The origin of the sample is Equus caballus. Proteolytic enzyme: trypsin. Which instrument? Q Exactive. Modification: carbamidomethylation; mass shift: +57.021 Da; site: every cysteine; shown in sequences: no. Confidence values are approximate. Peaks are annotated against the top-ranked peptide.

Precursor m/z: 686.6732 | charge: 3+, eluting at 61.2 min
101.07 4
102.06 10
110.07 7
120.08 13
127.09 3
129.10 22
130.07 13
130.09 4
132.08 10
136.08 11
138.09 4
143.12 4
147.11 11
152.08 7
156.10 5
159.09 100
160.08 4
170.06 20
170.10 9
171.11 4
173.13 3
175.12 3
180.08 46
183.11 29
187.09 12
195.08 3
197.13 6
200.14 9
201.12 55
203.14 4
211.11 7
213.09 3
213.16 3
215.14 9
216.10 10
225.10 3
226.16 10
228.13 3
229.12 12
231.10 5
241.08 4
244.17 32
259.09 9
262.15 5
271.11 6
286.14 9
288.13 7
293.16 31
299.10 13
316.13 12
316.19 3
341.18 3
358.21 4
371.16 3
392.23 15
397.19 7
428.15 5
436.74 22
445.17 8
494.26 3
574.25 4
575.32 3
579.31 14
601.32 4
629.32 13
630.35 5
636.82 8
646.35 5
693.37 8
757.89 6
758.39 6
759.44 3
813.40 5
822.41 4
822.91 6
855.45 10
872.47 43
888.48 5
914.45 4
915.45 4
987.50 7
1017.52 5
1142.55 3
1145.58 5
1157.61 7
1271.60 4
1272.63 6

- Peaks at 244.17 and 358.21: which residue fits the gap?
  The gap is 114.04, which matches asparagine (N), residue mass 114.04.

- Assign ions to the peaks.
  147.11: y1 +K | 244.17: y2 +P | 358.21: y3 +N | 872.47: y7 | 436.74: y7^2 | 987.50: y8 +D | 494.26: y8^2 | 1157.61: y10 +GL | 579.31: y10^2 | 1272.63: y11 +D | 636.82: y11^2 | 693.37: y12^2 +L | 757.89: y13^2 +E | 822.41: y14^2 +E | 915.45: y15^2 +W | 229.12: b2 +EV | 129.10: y1-H2O | 130.09: y1-NH3 | 226.16: y2-H2O | 341.18: y3-NH3 | 758.39: y6-NH3 | 855.45: y7-NH3 | 813.40: y14-H2O^2 | 211.11: b2-H2O | 397.19: b3-H2O | 102.06: a1 | 201.12: a2 | 143.12: int(GL-CO) | 171.11: int(GL) | 213.09: int(DP) | 231.10: int(EE-CO) | 241.08: int(EE-H2O) | 259.09: int(EE) | 286.14: int(LDG) | 288.13: int(WE-CO) | 316.13: int(WE) | 445.17: int(WEE) | 629.32: int(PNRFN) | 120.08: imm F | 159.09: imm W | 822.91: y14^2+i

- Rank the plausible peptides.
  EVWEELDGLDPNRFNPK (0.99)